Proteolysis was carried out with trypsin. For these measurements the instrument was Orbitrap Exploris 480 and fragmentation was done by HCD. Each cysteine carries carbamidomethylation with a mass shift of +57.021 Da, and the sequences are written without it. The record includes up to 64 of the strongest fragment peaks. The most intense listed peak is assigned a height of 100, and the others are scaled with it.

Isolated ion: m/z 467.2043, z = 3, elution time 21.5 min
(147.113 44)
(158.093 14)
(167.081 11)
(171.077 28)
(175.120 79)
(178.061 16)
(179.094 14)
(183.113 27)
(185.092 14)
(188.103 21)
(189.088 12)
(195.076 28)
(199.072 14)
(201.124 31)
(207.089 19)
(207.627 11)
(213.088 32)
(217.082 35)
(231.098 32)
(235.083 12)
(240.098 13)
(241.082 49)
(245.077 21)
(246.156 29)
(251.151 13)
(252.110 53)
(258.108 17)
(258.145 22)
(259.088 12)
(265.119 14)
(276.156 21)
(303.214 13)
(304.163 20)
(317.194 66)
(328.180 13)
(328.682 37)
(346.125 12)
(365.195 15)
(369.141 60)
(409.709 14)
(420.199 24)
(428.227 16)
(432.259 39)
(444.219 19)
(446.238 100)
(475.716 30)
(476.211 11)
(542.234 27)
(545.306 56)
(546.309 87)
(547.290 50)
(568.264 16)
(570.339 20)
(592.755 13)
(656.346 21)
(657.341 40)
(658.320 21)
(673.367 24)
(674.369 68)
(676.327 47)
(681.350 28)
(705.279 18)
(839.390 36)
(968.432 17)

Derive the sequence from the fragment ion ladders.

The precursor at m/z 467.2043, charge 3+, has a neutral mass of 1398.591 Da.

Take water plus a proton (19.018) as the start and read the y series from the C-terminus:
y1 147.113: +128.095 = K
y2 303.214: +156.101 = R
y3 432.259: +129.045 = E
y4 547.290: +115.031 = D
y5 676.327: +129.037 = E
y6 839.390: +163.063 = Y
y7 968.432: +129.042 = E
From the last y ion up to MH+: 431.17 = a gap that this step does not resolve

Result: [gap 431.17]EYEDERK, incomplete where a mass is shown.

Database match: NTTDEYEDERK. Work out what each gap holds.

431.17 Da is NTTD, whose residues add up to 431.165.
Its calculated mass is 1398.590 Da, and the precursor gives 1398.591.

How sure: 99%
Peak assignments: y1 +K (147.113), y2 +R (303.214), y3 +E (432.259), y4 +D (547.290), y5 +E (676.327), y6 +Y (839.390), y6 2+ (420.199), y7 +E (968.432), y8 2+ +D (542.234), y9 2+ +T (592.755), y3-H2O 2+ (207.627), y5-H2O (658.320), y7-H2O 2+ (475.716), y7-NH3 2+ (476.211), b2-NH3 (199.072), a2 (188.103), int(TDE) (346.125)